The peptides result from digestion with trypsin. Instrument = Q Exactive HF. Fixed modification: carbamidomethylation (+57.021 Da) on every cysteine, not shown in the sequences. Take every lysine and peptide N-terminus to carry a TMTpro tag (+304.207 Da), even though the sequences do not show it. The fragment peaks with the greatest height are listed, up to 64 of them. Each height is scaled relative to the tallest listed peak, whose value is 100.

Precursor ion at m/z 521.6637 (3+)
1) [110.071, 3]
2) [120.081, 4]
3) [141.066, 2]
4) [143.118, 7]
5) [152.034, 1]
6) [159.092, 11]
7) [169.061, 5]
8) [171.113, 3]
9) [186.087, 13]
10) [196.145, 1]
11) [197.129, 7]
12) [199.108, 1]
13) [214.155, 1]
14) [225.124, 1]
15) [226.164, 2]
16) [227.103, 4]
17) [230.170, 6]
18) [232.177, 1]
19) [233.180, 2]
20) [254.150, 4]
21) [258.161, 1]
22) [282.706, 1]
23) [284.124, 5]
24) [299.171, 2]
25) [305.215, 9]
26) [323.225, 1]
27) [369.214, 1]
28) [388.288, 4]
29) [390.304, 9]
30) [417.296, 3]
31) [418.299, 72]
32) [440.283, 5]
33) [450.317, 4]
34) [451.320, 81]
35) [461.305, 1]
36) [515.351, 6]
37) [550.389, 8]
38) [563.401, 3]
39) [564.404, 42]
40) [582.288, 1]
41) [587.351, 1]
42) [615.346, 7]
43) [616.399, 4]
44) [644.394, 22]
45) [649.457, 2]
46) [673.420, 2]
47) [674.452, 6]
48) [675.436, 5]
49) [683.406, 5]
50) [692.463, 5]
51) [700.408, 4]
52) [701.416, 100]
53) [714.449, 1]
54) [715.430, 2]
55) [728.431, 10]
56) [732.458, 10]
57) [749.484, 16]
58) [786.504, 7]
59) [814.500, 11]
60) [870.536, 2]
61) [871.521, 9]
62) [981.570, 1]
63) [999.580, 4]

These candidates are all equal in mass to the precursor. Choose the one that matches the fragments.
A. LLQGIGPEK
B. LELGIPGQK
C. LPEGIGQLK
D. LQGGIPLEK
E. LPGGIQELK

Choice C, LPEGIGQLK. b and y ions with a match: 3 for A, 3 for B, 13 for C, 4 for D and 8 for E.

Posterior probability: 0.99
Marked peaks: {"701.42": "b4+", "451.32": "y1+", "418.30": "b1+", "564.40": "y2+", "644.39": "b3+", "749.48": "y4+", "186.09": "GQ internal", "814.50": "b5+", "732.46": "y4-NH3+", "871.52": "b6+", "390.30": "a1+", "305.22": "whole tag", "143.12": "GI-CO internal", "786.50": "a5+", "515.35": "b2+", "674.45": "y3-H2O+", "284.12": "PEG internal", "683.41": "b4-H2O+", "675.44": "y3-NH3+", "692.46": "y3+", "999.58": "b7+", "616.40": "a3+", "227.10": "PE internal", "171.11": "GI internal", "299.17": "IGQ internal", "673.42": "a4+", "226.16": "y1++", "981.57": "b7-H2O+", "199.11": "PE-CO internal", "282.71": "y2++", "582.29": "PEGIGQ internal"}